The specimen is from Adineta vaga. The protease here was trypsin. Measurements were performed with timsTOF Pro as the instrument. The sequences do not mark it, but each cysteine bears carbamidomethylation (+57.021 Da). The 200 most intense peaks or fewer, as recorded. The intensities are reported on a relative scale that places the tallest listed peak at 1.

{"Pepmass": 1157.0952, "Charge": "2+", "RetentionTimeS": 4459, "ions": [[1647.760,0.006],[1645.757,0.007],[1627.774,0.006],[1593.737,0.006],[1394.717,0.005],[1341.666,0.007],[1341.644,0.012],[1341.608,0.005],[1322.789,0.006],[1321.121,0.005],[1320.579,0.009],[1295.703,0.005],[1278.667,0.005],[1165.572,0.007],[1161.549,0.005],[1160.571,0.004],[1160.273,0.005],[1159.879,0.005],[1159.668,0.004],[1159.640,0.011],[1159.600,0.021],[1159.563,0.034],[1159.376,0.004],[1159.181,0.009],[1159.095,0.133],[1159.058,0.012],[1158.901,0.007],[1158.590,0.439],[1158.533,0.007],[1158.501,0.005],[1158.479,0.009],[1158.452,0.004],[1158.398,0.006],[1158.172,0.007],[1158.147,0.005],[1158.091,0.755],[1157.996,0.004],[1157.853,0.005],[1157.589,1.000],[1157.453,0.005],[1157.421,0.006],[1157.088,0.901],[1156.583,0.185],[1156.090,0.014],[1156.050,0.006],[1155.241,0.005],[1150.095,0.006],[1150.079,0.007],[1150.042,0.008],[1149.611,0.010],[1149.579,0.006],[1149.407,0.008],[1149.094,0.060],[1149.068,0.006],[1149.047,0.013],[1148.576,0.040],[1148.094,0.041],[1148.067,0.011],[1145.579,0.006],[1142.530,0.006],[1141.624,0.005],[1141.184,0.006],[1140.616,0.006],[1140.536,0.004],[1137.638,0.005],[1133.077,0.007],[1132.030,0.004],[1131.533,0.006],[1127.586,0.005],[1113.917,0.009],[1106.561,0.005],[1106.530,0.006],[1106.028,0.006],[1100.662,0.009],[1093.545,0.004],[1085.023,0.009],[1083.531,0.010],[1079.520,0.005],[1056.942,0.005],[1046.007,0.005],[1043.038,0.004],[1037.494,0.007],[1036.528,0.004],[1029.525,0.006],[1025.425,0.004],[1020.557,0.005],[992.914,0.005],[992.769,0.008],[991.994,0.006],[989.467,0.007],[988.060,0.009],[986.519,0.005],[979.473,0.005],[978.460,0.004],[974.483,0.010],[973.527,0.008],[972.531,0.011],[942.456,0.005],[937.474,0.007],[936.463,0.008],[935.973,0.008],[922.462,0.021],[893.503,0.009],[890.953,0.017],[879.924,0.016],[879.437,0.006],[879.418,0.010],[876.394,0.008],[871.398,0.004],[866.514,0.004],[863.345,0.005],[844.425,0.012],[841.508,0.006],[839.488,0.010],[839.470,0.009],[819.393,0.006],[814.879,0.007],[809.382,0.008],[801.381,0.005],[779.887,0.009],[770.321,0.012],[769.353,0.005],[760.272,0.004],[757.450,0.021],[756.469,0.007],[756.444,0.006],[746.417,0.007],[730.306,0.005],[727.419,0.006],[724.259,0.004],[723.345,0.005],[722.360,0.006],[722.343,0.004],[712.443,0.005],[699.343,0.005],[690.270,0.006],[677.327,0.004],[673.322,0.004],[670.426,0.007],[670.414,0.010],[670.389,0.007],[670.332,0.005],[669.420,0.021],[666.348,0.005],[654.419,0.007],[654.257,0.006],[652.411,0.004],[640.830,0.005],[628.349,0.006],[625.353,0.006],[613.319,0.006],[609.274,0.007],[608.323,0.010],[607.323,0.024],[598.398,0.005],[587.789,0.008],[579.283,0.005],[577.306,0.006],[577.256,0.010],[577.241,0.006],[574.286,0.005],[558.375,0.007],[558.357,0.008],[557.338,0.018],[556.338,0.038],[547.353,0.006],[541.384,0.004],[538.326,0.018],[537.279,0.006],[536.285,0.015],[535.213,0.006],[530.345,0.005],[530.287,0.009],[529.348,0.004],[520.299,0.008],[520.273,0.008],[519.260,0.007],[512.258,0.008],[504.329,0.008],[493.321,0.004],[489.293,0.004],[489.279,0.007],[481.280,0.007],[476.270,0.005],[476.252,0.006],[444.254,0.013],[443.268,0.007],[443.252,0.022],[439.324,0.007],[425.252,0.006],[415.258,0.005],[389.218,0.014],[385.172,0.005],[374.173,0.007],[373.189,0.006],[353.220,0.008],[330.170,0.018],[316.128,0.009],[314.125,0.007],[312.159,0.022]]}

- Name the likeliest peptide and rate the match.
  ETVLILSTDPAHNISDAFNQK, 99%

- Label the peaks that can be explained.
  precursor++ iso1 (1157.589); precursor++ (1157.088); precursor++ iso2 (1158.091); precursor-H2O++ (1148.094); precursor-NH3++ (1148.576); b5 (556.338); y5 (607.323); b3-H2O (312.159); b4 (443.252); y8 (922.462); b6 (669.420); b5-H2O (538.326); b3 (330.170); b5 iso1 (557.338); y4 (536.285); y3 (389.218); b4 iso1 (444.254); y12 (1341.644); b9 (972.531); b8-H2O (839.488); y5 iso1 (608.323); y7 (809.382); b9 iso1 (973.527); y17++ (935.973); y4-NH3 (519.260); y6 (722.360); y16++ (879.437); b7 (756.444); b11 (1140.616); internal TDPA (385.172); a4 (415.258); b11 iso1 (1141.624)

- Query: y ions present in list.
  y3, y4, y5, y6, y7, y8, y12, y16 and y17.

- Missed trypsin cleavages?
  No, none.